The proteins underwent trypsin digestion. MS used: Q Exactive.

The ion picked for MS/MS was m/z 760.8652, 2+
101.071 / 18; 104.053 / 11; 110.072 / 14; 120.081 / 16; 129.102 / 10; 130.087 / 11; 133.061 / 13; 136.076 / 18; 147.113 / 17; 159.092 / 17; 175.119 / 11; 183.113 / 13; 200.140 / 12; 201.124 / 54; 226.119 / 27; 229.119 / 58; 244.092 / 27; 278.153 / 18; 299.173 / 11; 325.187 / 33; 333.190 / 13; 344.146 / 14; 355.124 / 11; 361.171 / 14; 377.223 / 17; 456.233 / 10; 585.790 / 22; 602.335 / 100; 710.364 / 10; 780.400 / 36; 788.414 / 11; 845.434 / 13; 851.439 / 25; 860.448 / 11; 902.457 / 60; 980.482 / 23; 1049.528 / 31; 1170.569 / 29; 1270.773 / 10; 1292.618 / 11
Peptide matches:
  VEDQFGGWPQVMK	very high, 99%
Mods: none; Chemical formula: C69H101N17O20S; Mass error: +1.9 ppm; Intensity explained: 65%; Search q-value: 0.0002; Observed mass: 1519.716 Da; Residues the ladder does not order: V1-E2, P9-Q10
Annotated peaks: [(602.335, "y5+"), (902.457, "y8+"), (229.119, "b2+"), (201.124, "a2+"), (325.187, "internal PQV"), (1049.528, "y9+"), (244.092, "internal DQ"), (226.119, "internal PQ"), (278.153, "y2+"), (101.071, "imm Q"), (147.113, "y1+"), (159.092, "imm W"), (377.223, "y3+"), (120.081, "imm F"), (344.146, "b3+"), (845.434, "y7+"), (104.053, "imm M"), (1292.618, "y11+"), (788.414, "y6+"), (130.087, "y1-NH3+"), (129.102, "y1-H2O+")]